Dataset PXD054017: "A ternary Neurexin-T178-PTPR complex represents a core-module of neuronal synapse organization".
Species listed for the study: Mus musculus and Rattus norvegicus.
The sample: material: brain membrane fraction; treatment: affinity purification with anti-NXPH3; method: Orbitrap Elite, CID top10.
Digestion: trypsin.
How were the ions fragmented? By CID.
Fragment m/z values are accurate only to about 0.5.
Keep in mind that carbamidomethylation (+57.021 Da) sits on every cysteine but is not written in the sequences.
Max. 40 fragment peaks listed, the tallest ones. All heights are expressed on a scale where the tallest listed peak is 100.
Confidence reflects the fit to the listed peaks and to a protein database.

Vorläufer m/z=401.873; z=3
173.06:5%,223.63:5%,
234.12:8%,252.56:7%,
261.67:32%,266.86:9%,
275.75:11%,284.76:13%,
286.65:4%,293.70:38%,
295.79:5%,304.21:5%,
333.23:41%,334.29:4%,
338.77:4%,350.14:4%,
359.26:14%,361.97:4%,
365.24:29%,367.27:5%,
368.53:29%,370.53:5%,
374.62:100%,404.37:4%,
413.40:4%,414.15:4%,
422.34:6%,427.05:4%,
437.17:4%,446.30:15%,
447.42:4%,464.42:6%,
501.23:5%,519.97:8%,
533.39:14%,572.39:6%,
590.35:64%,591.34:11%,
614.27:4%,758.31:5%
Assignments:
223.63  y4²⁺
234.12  y2
295.79  y6²⁺
333.23  y3
414.15  b3
446.30  y4
447.42  y4 M+1
464.42  y9²⁺
501.23  b4
519.97  y10-H2O²⁺
533.39  y5
572.39  y6-H2O
590.35  y6
591.34  y6 M+1
614.27  b5
758.31  b7
Suggested sequence: M[Oxidation]EHSIGSIVSK, very high, 99%
Calculated mass: 1202.5965 Da
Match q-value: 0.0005
Residues the ladder does not order: M1-E2, S10-K11